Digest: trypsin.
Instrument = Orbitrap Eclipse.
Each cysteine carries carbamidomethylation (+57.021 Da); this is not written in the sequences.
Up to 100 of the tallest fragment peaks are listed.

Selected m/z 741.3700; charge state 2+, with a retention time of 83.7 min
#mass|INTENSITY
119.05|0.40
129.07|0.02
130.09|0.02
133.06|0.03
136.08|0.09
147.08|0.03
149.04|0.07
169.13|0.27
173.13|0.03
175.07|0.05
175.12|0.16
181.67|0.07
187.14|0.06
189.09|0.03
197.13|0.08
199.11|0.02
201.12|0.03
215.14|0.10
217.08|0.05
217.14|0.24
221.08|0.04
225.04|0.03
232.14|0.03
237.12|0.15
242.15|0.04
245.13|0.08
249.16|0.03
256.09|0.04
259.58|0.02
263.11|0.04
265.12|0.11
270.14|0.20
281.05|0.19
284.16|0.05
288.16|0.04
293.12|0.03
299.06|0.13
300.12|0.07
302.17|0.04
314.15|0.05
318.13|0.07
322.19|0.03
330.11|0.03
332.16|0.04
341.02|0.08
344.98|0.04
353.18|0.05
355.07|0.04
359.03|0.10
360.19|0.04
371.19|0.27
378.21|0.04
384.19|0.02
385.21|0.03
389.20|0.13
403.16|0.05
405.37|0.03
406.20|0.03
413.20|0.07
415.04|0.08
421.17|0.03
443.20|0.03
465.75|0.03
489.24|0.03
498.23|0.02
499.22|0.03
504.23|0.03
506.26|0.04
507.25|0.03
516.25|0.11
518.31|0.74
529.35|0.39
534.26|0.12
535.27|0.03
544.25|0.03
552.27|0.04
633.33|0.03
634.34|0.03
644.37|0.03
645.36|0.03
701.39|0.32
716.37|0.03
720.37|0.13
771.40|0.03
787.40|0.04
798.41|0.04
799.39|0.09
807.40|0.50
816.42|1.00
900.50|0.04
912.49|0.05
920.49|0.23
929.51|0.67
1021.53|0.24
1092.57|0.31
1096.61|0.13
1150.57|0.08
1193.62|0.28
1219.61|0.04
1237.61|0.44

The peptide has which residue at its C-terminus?
R (arginine).

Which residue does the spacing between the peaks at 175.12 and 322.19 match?
A difference of 147.07 is observed; it matches phenylalanine (F), residue mass 147.07.

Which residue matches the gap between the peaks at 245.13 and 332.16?
Observed difference: 87.03. Matching residue: serine (S). Residue mass: 87.03.

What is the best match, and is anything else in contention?
* LMSETLSSDPVFR, 99%

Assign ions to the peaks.
518.31: y4; 807.40: y7; 1237.61: y11; 217.14: a2; 1021.53: y9; 920.49: y8; 175.12: y1; 720.37: y6; 245.13: b2; 1150.57: y10; 318.13: internal SET; 300.12: internal SDP; 284.16: internal TLS-H2O; 314.15: b3-H2O; 302.17: internal TLS; 1219.61: y11-H2O; 332.16: b3; 322.19: y2; 544.25: b5-H2O; 443.20: b4-H2O
Probable co-eluting peptide: SSITYIDGDAGILR/2 at m/z 740.89, with 175.07: b2; 288.16: b3; 389.20: b4; 529.35: y5; 552.27: b5; 701.39: y7; 816.42: y8; 929.51: y9; 1092.57: y10; 1193.62: y11